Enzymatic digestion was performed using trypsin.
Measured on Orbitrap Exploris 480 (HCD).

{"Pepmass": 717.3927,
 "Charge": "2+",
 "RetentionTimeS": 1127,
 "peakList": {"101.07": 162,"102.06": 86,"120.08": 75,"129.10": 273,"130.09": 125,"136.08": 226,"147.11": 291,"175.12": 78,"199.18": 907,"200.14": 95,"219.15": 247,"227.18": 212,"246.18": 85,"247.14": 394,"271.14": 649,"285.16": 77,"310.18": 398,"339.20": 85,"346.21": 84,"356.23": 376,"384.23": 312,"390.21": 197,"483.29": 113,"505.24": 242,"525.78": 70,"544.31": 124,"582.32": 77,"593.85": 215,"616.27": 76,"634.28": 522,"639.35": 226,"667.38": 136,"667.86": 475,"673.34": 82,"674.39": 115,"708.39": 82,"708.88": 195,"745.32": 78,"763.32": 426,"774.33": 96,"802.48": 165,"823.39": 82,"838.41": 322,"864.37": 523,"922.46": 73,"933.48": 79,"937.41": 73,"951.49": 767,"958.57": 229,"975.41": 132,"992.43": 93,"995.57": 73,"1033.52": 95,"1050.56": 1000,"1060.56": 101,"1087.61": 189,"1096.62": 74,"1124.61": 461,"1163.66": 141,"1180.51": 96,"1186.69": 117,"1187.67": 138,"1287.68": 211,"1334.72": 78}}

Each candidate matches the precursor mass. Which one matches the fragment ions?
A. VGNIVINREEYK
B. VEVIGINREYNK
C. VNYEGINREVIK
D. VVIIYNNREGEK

Answer: A

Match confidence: confident
Labelled peaks: 102.06 E immonium, 129.10 a2, 130.09 y1-NH3, 136.08 Y immonium, 147.11 y1, 271.14 b3, 285.16 int. GNI, 310.18 y2, 356.23 a4, 384.23 b4, 483.29 b5, 525.78 y8 2+, 582.32 y9 2+, 639.35 y10 2+, 667.86 y11 2+, 708.39 precursor-H2O 2+, 708.88 precursor-NH3 2+, 838.41 y6, 933.48 y7-H2O, 951.49 y7, 995.57 b9, 1050.56 y8, 1096.62 a10, 1124.61 b10, 1287.68 b11, 1334.72 y11
Probably mixed in: IISANEEKDYKEYTSTQTEEDNTR (4+, m/z 716.83): 175.12 y1, 227.18 b2, 390.21 y3, 505.24 y4, 634.28 y5, 763.32 y6, 864.37 y7, 992.43 y8, 1180.51 y10